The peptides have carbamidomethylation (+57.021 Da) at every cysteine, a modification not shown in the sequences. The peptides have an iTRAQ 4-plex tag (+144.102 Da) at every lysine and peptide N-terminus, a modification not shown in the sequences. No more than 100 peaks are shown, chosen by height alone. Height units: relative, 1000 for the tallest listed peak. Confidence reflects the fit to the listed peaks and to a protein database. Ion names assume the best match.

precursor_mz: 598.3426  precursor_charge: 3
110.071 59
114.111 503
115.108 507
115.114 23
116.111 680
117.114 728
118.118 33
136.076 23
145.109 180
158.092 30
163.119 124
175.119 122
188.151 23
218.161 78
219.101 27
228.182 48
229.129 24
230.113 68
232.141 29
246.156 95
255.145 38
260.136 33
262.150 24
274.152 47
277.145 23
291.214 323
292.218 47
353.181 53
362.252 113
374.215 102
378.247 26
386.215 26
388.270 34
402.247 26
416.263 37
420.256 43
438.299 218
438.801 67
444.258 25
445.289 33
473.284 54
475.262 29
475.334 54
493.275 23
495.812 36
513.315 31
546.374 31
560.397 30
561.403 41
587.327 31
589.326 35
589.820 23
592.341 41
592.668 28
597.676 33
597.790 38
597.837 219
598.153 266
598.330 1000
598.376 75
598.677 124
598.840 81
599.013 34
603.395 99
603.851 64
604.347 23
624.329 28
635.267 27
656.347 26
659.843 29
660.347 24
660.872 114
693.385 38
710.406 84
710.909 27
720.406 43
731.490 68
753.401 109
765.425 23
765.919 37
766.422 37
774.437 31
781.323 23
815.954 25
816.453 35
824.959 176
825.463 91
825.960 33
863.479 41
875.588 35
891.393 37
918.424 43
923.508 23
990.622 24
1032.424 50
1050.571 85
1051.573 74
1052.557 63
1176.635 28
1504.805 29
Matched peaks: y1 (291.21), y2 (362.25), y3 (475.33), y4 (546.37), y5 (603.40), y6 (875.59), y6(2+) (438.30), y7 (990.62), y7(2+) (495.81), y9(2+) (603.85), y10(2+) (660.87), y11(2+) (710.41), y12(2+) (774.44), b1 (246.16), b2 (374.22), b3 (473.28), b4 (587.33), b7 (918.42), b9(2+) (624.33), b10(2+) (659.84), y12-H2O(2+) (765.43), y12-NH3(2+) (765.92), b5-H2O (656.35), a1 (218.16), a3 (445.29), prec-H2O(3+) (592.34), prec-NH3(3+) (592.67), tag ion (145.11), tag reporter (114.11), tag reporter (115.11), tag reporter (115.11), tag reporter (116.11), tag reporter (117.11), tag reporter isotope (118.12), y1 isotope (292.22), y6(2+) isotope (438.80), y9(2+) isotope (604.35), b10(2+) isotope (660.35), y11(2+) isotope (710.91), y12-NH3(2+) isotope (766.42)
Peptide: TQVNSEDKGALAK (99%)
Modifications: only the fixed ones; Theoretical neutral mass: 1792.0056 Da; Precursor mass error: +0.2 ppm; Share of listed intensity explained: 53%; Backbone bonds with an ion: 11 of 12; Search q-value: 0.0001; Protein: Large ribosomal subunit protein eL8 (Rpl7a, P12970); Location: 205-217; Taxon: Mus musculus; Precursor neutral mass: 1792.006 Da; Cleavage: one end was not made by the enzyme; Order not shown by the fragments: S5-E6

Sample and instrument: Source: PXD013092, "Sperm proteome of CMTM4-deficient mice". Material from Mus musculus was analysed. Recorded for this sample: material: sperm; itraq mix: Cmtm4 knockout and wild type. Proteins were subjected to digestion with trypsin. Instrument | Q Exactive.